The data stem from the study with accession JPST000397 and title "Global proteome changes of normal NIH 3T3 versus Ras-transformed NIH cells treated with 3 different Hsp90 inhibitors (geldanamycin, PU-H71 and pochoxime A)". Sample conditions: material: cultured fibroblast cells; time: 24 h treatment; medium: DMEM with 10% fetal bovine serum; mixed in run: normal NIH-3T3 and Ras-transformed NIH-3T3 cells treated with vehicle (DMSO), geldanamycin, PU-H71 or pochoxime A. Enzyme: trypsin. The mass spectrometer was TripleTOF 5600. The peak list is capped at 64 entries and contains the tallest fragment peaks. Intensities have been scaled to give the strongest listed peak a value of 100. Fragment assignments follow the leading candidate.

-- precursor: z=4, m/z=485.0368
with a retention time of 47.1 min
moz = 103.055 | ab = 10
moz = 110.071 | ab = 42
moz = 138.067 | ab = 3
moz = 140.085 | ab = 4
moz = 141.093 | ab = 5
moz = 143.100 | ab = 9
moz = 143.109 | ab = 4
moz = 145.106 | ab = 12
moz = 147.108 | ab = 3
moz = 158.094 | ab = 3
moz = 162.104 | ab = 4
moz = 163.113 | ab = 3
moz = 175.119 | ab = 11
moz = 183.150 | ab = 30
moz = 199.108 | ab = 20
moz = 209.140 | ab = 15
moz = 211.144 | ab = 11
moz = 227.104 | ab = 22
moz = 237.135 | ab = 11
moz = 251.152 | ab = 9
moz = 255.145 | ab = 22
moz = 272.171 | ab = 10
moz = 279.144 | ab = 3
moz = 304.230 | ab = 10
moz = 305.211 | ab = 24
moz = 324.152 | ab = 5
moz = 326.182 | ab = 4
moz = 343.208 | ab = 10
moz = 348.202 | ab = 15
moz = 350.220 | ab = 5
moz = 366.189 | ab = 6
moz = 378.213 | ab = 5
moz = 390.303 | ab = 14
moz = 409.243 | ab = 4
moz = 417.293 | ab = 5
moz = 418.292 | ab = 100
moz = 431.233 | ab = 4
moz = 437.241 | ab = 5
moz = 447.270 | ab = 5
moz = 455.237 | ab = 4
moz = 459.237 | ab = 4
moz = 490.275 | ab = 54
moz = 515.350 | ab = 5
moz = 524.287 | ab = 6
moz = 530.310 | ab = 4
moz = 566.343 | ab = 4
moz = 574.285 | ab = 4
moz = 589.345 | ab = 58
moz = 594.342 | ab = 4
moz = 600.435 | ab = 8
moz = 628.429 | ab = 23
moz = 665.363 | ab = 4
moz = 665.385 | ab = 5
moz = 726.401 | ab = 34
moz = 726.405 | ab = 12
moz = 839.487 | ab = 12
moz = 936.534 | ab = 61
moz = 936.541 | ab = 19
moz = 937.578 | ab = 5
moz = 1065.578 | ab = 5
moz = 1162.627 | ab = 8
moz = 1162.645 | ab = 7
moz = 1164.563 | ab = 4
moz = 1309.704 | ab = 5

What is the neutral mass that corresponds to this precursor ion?
Result 1936.118 Da; calc: (m/z − 1.00728) × 4.

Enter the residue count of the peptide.
Residue count: 14.

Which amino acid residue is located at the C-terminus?
It is arginine (R).

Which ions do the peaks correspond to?
418.292: b1
589.345: y5
490.275: y4
110.071: H immonium
183.150: internal PL-CO
305.211: whole tag
628.429: b3
255.145: y2-NH3
227.104: internal PE
199.108: internal PE-CO
936.541: y8
348.202: internal PLH
209.140: internal HV-CO
390.303: a1
726.405: y6
839.487: y7
237.135: internal HV
175.119: y1
211.144: internal PL
343.208: y3
272.171: y2
251.152: internal LH
600.435: a3
1162.645: y10
524.287: y9-H2O(2+)
324.152: internal PEP
447.270: internal PLHV
1065.578: y9
437.241: y11(3+)
515.350: b2
350.220: internal LHV
1309.704: y11
455.237: internal HVFA
326.182: y3-NH3
594.342: internal PLHVF
158.094: y1-NH3

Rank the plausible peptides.
[+304.2054]-LPLFPEPLHVFAPR, probability 0.99

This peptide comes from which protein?
DNA (cytosine-5)-methyltransferase 1 (Dnmt1, P13864), residues 1327 to 1340.